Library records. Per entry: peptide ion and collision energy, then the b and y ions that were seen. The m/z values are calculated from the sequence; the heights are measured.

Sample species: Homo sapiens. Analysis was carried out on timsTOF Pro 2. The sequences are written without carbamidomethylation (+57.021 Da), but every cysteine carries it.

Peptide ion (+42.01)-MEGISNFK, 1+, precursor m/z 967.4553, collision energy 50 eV
303.101,0.88 <b2>
360.122,0.76 <b3>
473.206,0.54 <b4>
495.256,0.40 <y4>
560.238,1.00 <b5>
794.404,0.15 <y7>

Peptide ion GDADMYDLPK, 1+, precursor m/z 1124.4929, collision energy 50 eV
490.160,0.10 <b5>
635.340,0.79 <y5>
653.224,0.64 <b6>
768.250,1.00 <b7>
881.335,1.00 <b8>
952.444,0.46 <y8>

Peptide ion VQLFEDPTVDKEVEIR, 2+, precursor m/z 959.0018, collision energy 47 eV
288.203,0.58 <y2>
341.218,0.55 <b3>
516.314,0.97 <y4>
617.329,0.47 <b5>
732.356,1.00 <b6>
773.452,0.51 <y6>
888.479,0.97 <y7>
930.457,0.59 <b8>
987.547,0.15 <y8>
1185.647,0.27 <y10>
1300.674,0.62 <y11>

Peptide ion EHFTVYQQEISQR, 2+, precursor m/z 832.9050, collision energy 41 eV
267.109,0.94 <b2>
515.225,0.96 <b4>
632.336,1.00 <y5>
888.453,0.61 <y7>
905.415,0.48 <b7>
1051.517,0.76 <y8>
1150.585,0.30 <y9>
1251.633,0.49 <y10>
1362.632,0.50 <b11>

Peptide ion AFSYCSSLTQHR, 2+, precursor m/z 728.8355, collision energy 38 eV
306.145,0.14 <b3>
312.178,0.74 <y2>
440.236,0.25 <y3>
541.284,0.46 <y4>
654.368,0.58 <y5>
741.400,0.49 <y6>
828.432,1.00 <y7>
988.463,0.33 <y8>

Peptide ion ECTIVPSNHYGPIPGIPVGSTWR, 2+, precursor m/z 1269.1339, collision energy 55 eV
391.128,0.35 <b3>
504.212,0.51 <b4>
549.278,0.72 <y4>
603.281,0.59 <b5>
802.421,0.48 <y7>
1069.579,0.12 <y10>
1336.737,1.00 <y13>

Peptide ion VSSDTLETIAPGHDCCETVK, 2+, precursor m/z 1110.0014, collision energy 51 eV
490.214,1.00 <b5>
603.298,0.69 <b6>
796.333,0.63 <y6>
946.473,0.76 <b9>
1048.419,0.42 <y8>
1202.493,0.68 <y10>
1273.530,0.58 <y11>
1386.614,0.65 <y12>

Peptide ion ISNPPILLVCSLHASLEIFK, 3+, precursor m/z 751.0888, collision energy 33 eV
412.219,0.70 <b4>
536.308,0.68 <y4>
622.356,0.41 <b6>
735.440,0.40 <b7>
736.424,0.87 <y6>
758.913,1.00 <y13++>
807.461,0.35 <y7>
920.524,0.68 <y16++>
969.050,0.64 <y17++>
1057.604,0.46 <y9>
1069.588,0.19 <y19++>
1304.667,0.32 <y11>

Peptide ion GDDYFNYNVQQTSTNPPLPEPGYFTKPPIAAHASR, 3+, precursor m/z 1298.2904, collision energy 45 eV
598.214,0.73 <b5>
612.321,0.56 <y6>
758.407,1.00 <y14++>
806.933,0.75 <y15++>
919.511,0.40 <y9>
919.981,0.75 <y17++>
976.523,0.36 <y18++>
1073.576,0.88 <y20++>
1344.549,0.64 <b11>

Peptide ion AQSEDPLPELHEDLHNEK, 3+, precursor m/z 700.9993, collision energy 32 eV
287.135,0.29 <b3>
390.198,0.21 <y3>
416.178,0.25 <b4>
511.239,0.65 <y8++>
527.257,0.48 <y4>
531.205,0.33 <b5>
567.781,0.69 <y9++>
640.341,0.33 <y5>
673.815,0.28 <b12++>
680.828,1.00 <y11++>
737.370,0.38 <y12++>
741.341,0.31 <b7>
755.368,0.45 <y6>
785.897,0.31 <y13++>
843.410,0.44 <y14++>
884.411,0.35 <y7>
907.931,0.34 <y15++>
951.447,0.32 <y16++>
1021.470,0.33 <y8>
1134.554,0.22 <y9>
1360.649,0.10 <y11>
1570.786,0.28 <y13>